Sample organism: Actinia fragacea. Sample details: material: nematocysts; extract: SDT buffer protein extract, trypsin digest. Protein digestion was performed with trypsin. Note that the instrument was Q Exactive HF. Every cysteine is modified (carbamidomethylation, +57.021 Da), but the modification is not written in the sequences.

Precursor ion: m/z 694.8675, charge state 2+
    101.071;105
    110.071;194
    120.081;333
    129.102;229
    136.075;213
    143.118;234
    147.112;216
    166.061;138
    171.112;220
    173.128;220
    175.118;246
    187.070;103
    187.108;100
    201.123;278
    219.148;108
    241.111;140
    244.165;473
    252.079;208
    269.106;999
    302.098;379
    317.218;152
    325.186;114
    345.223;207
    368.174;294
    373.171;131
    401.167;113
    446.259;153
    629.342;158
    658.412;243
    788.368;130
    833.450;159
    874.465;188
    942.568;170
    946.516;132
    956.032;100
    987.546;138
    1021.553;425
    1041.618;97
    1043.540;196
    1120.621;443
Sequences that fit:
- MHVTDFLVEGLK (very strong)
Elemental formula: C63H101N15O18S; Calculated mass: 1387.7170 Da; Precursor mass error: +2.5 ppm; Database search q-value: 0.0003; Observed mass: 1387.720 Da; Residues whose order the peaks leave open: T4-F6, L7-V8, G10-L11
Peak assignments:
y1	147.112
y3	317.218
y4	446.259
y6	658.412
y9	1021.553
y10	1120.621
y11(2+)	629.342
b2	269.106
b3	368.174
y1-18	129.102
a2	241.111
int GL-28	143.118
int GL	171.112
int VT-28	173.128
int EG	187.070
int VT	201.123
H immonium	110.071
F immonium	120.081